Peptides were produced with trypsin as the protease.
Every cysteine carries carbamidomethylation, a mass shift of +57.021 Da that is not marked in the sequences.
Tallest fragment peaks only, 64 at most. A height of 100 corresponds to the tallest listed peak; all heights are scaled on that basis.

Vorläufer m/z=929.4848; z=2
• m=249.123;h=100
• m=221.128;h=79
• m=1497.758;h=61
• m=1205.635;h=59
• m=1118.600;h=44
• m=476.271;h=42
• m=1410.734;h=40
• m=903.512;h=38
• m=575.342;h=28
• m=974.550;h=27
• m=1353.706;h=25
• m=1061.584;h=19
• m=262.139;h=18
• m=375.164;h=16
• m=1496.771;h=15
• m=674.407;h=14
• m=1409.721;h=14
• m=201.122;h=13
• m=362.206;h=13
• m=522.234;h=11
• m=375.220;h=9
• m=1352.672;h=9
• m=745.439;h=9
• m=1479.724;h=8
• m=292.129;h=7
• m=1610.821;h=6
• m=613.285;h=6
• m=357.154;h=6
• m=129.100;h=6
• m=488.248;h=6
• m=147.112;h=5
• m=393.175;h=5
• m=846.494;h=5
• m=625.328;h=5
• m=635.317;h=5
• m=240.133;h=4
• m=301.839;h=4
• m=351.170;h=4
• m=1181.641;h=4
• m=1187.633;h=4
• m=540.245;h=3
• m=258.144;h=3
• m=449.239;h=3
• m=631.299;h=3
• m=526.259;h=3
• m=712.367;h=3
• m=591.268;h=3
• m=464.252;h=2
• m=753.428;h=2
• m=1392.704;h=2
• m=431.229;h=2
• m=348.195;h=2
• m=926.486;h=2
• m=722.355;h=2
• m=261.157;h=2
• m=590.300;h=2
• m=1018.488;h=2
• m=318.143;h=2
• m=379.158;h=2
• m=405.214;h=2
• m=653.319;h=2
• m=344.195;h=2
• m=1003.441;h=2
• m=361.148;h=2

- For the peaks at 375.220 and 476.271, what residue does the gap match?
  The gap amounts to 101.051; the matching residue is threonine (T) at residue mass 101.048.

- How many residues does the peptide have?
  19 amino acid residues.

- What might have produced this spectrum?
  * TFISGFSGSAGTAVVTLDK	almost certain, 99%

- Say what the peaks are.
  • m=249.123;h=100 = b2
• m=221.128;h=79 = a2
• m=1497.758;h=61 = ?
• m=1205.635;h=59 = y13
• m=1118.600;h=44 = y12
• m=476.271;h=42 = y4
• m=1410.734;h=40 = ?
• m=903.512;h=38 = y9
• m=575.342;h=28 = y5
• m=974.550;h=27 = y10
• m=1353.706;h=25 = ?
• m=1061.584;h=19 = y11
• m=262.139;h=18 = y2
• m=375.164;h=16 = ?
• m=1496.771;h=15 = ?
• m=674.407;h=14 = y6
• m=1409.721;h=14 = y15
• m=201.122;h=13 = internal-IS
• m=362.206;h=13 = b3
• m=522.234;h=11 = ?
• m=375.220;h=9 = y3
• m=1352.672;h=9 = ?
• m=745.439;h=9 = y7
• m=1479.724;h=8 = y16-NH3
• m=292.129;h=7 = internal-SGF
• m=1610.821;h=6 = ?
• m=613.285;h=6 = ?
• m=357.154;h=6 = ?
• m=129.100;h=6 = ?
• m=488.248;h=6 = b5-H2O
• m=147.112;h=5 = y1
• m=393.175;h=5 = ?
• m=846.494;h=5 = y8
• m=625.328;h=5 = ?
• m=635.317;h=5 = b6-H2O
• m=240.133;h=4 = internal-ISG-H2O
• m=301.839;h=4 = ?
• m=351.170;h=4 = ?
• m=1181.641;h=4 = ?
• m=1187.633;h=4 = y13-H2O
• m=540.245;h=3 = ?
• m=258.144;h=3 = internal-ISG
• m=449.239;h=3 = b4
• m=631.299;h=3 = ?
• m=526.259;h=3 = ?
• m=712.367;h=3 = ?
• m=591.268;h=3 = ?
• m=464.252;h=2 = ?
• m=753.428;h=2 = ?
• m=1392.704;h=2 = y15-NH3
• m=431.229;h=2 = b4-H2O
• m=348.195;h=2 = ?
• m=926.486;h=2 = ?
• m=722.355;h=2 = b7-H2O
• m=261.157;h=2 = internal-FI
• m=590.300;h=2 = ?
• m=1018.488;h=2 = ?
• m=318.143;h=2 = ?
• m=379.158;h=2 = internal-SGFS
• m=405.214;h=2 = internal-FISG
• m=653.319;h=2 = ?
• m=344.195;h=2 = b3-H2O
• m=1003.441;h=2 = ?
• m=361.148;h=2 = ?

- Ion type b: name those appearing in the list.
  b2, b3 and b4.